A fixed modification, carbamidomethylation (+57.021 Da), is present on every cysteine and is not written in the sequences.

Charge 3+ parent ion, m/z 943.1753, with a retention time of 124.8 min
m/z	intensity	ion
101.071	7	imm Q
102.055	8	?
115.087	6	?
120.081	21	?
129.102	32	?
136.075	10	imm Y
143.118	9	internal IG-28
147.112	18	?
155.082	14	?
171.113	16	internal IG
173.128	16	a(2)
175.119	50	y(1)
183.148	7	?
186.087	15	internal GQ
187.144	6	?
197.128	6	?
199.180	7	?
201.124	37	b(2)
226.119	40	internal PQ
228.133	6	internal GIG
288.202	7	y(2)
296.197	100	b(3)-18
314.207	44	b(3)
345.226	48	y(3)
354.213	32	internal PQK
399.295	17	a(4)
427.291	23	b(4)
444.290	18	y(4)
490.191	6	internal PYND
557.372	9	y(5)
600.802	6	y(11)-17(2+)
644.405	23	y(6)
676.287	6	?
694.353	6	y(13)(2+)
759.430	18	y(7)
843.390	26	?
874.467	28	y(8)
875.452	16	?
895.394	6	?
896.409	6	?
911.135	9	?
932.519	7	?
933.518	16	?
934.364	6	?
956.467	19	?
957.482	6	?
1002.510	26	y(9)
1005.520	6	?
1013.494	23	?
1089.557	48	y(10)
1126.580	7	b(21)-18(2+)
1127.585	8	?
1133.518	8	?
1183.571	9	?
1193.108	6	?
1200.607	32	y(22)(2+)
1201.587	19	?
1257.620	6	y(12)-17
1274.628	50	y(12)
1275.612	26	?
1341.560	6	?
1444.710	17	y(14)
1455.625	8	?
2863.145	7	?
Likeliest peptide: ISILPQKPYNDIGIGQSQDDSIVGLR isolated at M+1 - probable
Modified residues: none; Explained intensity: 68%; Bond coverage: 16 of 25; Source protein: Rap guanine nucleotide exchange factor 2 (RAPGEF2, Q9Y4G8); Position in protein: 542-567; Taxon: Homo sapiens; Neutral mass: 2826.504 Da (M+1 peak); Order taken from the database: I1-S2, P5-I12, G15-Q16

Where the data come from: Organism: Homo sapiens. Enzyme: trypsin. Fragmentation: HCD.